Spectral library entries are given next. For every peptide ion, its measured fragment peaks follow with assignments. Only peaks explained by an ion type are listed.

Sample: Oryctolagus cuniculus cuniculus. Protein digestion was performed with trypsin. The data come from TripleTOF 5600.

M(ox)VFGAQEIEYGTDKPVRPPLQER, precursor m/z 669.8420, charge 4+
101.071 18 immonium Q
120.081 45 immonium F
129.067 13 internal-GA
136.075 47 immonium Y
175.119 27 y1
197.128 16 internal-PV
205.098 25 internal-FG
219.117 74 a2
240.099 17 internal-QE-H2O
247.108 27 b2
257.125 15 internal-GAQ
258.106 26 internal-QE
304.162 16 y2
330.183 14 b3-CH4SO
386.167 13 internal-GAQE
394.176 14 b3
436.257 12 internal-PPLQ
458.240 11 b5-CH4SO
522.238 12 b5
642.354 15 y5
715.342 13 b7-CH4SO
718.408 11 y12++
722.386 31 y6-NH3
739.408 100 y6
1074.595 52 y9-NH3
1091.633 21 y9
1219.726 100 y10
1492.806 37 y13
1655.881 47 y14
1766.908 16 y15-H2O
1784.921 38 y15
1898.014 28 y16
2027.047 16 y17
Match probability: 99%

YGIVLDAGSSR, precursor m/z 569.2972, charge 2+
136.075 50 immonium Y
158.095 9 y1-NH3
175.119 10 y1
193.096 7 a2
221.091 27 b2
245.123 19 y2-NH3
270.182 6 internal-GIV
334.178 27 b3
388.199 8 y4-H2O
389.178 8 y4-NH3
406.203 6 y4
433.244 6 b4
477.241 100 y5
592.267 55 y6
687.345 8 y7-H2O
688.321 5 y7-NH3
705.352 98 y7
786.410 10 y8-H2O
804.423 84 y8
917.499 8 y9
974.529 33 y10
Match probability: 99%